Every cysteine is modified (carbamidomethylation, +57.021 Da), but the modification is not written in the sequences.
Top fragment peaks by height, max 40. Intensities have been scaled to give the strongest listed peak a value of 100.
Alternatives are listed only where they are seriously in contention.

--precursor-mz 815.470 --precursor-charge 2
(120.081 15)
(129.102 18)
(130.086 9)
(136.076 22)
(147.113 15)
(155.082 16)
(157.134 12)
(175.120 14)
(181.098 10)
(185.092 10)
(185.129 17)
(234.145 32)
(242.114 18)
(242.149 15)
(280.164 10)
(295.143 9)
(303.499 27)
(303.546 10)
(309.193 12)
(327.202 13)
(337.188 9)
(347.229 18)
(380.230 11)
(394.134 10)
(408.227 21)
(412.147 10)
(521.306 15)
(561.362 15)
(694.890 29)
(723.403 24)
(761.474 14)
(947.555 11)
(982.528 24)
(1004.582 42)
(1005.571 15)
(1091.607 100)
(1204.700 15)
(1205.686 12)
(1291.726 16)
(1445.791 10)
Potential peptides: {"LAGPSISGWTVTLISK": "99%"}
PTMs: none; Calculated mass: 1628.9138 Da; Matched intensity: 68%; Backbone bonds with an ion: 12 of 15; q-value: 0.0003; Protein: Extracellular solute-binding protein (KB449_06045, A0ABT6TDU5); Precursor neutral mass: 1628.925 Da; Order taken from the database: L1-A2, T10-V11, T12-L13
What each peak is:
(120.081 15) = unassigned
(129.102 18) = y1-H2O
(130.086 9) = y1-NH3
(136.076 22) = unassigned
(147.113 15) = y1
(155.082 16) = int GP
(157.134 12) = a2
(175.120 14) = unassigned
(181.098 10) = unassigned
(185.092 10) = int PS
(185.129 17) = b2
(234.145 32) = y2
(242.114 18) = int GPS
(242.149 15) = b3
(280.164 10) = unassigned
(295.143 9) = unassigned
(303.499 27) = unassigned
(303.546 10) = unassigned
(309.193 12) = unassigned
(327.202 13) = unassigned
(337.188 9) = unassigned
(347.229 18) = y3
(380.230 11) = unassigned
(394.134 10) = unassigned
(408.227 21) = b5-H2O
(412.147 10) = unassigned
(521.306 15) = b6-H2O
(561.362 15) = y5
(694.890 29) = y13²⁺
(723.403 24) = y14²⁺
(761.474 14) = y7
(947.555 11) = y8
(982.528 24) = unassigned
(1004.582 42) = y9
(1005.571 15) = unassigned
(1091.607 100) = y10
(1204.700 15) = y11
(1205.686 12) = unassigned
(1291.726 16) = y12
(1445.791 10) = y14

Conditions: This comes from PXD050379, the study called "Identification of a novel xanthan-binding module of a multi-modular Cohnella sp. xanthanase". The sample was obtained from Cohnella sp. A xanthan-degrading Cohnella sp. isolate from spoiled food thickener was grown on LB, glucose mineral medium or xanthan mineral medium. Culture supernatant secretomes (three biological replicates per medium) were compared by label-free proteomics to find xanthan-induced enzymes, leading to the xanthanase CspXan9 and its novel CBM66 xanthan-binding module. The enzyme used for digestion was trypsin. Instrument: Q Exactive HF, HCD.